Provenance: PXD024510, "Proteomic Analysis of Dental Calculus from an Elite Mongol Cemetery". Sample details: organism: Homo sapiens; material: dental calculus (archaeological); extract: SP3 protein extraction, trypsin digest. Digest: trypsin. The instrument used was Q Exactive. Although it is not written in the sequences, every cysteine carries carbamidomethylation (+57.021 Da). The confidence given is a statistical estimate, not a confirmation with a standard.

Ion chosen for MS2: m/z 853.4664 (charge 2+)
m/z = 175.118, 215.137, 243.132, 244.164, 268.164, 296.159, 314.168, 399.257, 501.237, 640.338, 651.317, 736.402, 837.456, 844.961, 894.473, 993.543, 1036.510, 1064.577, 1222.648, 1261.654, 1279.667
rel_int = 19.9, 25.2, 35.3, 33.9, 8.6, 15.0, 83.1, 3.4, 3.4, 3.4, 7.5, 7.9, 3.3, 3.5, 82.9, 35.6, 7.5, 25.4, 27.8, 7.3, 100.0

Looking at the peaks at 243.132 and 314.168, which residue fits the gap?
Gap of 71.036 observed, consistent with residue mass 71.037 for alanine (A).

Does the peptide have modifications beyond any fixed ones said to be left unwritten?
None.

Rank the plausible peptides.
ELAIGGTAVGTGLNAHPK
Estimated confidence: secure

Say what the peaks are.
244.16 (y_2) | 736.40 (y_7) | 837.46 (y_8) | 894.47 (y_9) | 993.54 (y_10) | 1064.58 (y_11) | 1222.65 (y_13) | 1279.67 (y_14) | 640.34 (y_14²⁺) | 243.13 (b_2) | 314.17 (b_3) | 1261.65 (y_14-H2O) | 296.16 (b_3-H2O) | 215.14 (a_2)

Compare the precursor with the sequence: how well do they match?
Compared with the calculated m/z (853.4652), the error amounts to +1.4 ppm.